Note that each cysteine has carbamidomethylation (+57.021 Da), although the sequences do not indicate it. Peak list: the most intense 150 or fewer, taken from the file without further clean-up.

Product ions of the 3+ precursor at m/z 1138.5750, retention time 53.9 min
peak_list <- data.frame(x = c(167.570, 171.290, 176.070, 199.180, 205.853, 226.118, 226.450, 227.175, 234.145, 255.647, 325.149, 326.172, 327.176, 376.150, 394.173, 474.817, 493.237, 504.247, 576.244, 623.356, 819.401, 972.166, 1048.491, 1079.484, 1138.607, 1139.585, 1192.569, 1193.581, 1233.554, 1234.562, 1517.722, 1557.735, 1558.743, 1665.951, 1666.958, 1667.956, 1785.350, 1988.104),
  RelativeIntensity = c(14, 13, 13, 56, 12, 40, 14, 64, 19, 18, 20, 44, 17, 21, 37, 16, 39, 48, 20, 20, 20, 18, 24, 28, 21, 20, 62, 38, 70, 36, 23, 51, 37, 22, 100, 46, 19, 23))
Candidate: LIIPYDKPWYEIPLDPQVGQNDDVEELSK (uncertain, 60%) / something unlisted (uncertain, 40%)
Measured neutral mass: 3412.703 Da
Peak assignments: y2 (234.15) | y7 (819.40) | y11 (1233.55) | y14 (1557.74) | b2 (227.18) | a2 (199.18) | int PLD (326.17) | int PYD (376.15) | int PYDK (504.25) | int PWYE (576.24) | int PLD M+1 (327.18) | y11 M+1 (1234.56) | y14 M+1 (1558.74)

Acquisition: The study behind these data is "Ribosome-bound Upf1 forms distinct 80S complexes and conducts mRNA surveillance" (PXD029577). The sample under study is from Saccharomyces cerevisiae. Experimental condition: method: Orbitrap Fusion Lumos, C-terminal FLAG tag dataset. The proteins were cleaved with trypsin.